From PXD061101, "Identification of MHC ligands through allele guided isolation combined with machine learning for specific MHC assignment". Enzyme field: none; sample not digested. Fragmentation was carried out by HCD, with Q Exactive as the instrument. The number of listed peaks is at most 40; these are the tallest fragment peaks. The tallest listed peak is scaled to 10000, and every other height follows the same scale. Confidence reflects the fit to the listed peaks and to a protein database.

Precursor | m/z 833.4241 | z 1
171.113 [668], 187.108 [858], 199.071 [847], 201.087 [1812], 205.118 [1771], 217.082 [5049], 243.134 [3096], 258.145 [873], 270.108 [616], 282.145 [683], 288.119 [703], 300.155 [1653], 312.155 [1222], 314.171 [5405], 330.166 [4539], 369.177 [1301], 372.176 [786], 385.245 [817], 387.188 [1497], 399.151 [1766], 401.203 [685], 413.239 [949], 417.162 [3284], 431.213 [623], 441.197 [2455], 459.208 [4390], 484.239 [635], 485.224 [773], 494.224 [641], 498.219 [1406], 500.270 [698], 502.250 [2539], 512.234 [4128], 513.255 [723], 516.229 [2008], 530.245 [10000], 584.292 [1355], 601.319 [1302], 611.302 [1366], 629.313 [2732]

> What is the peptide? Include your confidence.
SEIEAVSV
Reliability: confident
Other possibilities: n/a

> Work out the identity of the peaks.
171.113 AV internal; 187.108 y2-H2O; 201.087 EA internal; 205.118 y2; 217.082 b2; 243.134 EI internal; 258.145 AVS internal; 282.145 EAV-H2O internal; 300.155 EAV internal; 314.171 IEA internal; 330.166 b3; 372.176 EIE internal; 387.188 EAVS internal; 413.239 IEAV internal; 431.213 a4; 441.197 b4-H2O; 459.208 b4; 502.250 a5; 512.234 b5-H2O; 530.245 b5; 601.319 a6; 611.302 b6-H2O; 629.313 b6